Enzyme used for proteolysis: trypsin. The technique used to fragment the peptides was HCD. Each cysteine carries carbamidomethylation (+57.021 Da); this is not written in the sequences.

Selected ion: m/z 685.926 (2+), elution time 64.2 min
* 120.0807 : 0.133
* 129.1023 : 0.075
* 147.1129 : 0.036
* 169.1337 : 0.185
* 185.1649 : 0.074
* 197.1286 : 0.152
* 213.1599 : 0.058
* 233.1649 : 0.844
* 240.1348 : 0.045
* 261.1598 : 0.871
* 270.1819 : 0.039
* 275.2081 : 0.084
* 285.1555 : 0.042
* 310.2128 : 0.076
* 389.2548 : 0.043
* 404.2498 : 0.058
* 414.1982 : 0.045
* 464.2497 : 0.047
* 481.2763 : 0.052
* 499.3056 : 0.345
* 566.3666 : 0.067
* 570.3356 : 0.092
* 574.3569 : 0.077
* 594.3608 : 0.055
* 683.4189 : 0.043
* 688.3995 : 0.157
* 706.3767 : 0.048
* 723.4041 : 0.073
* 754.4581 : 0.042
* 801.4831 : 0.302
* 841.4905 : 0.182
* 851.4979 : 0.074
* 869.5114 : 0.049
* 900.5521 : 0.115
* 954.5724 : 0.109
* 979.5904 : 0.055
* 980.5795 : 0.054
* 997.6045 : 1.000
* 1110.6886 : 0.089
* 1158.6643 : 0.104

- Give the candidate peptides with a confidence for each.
  * FLIPVLNGLEKK	99%

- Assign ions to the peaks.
  imm(F) = 120.0807, y1-18 = 129.1023, y1 = 147.1129, PV-28 internal = 169.1337, VL-28 internal = 185.1649, PV internal = 197.1286, VL internal = 213.1599, a2 = 233.1649, b2 = 261.1598, y2 = 275.2081, LNG internal = 285.1555, IPV internal = 310.2128, y3 = 404.2498, NGLE internal = 414.1982, PVLNG internal = 481.2763, y9(2+) = 499.3056, y5 = 574.3569, PVLNGL internal = 594.3608, y6 = 688.3995, y7 = 801.4831, y8 = 900.5521, y9-18 = 979.5904, y9-17 = 980.5795, y9 = 997.6045, y10 = 1110.6886

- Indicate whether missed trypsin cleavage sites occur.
  Uncut after K11; total 1.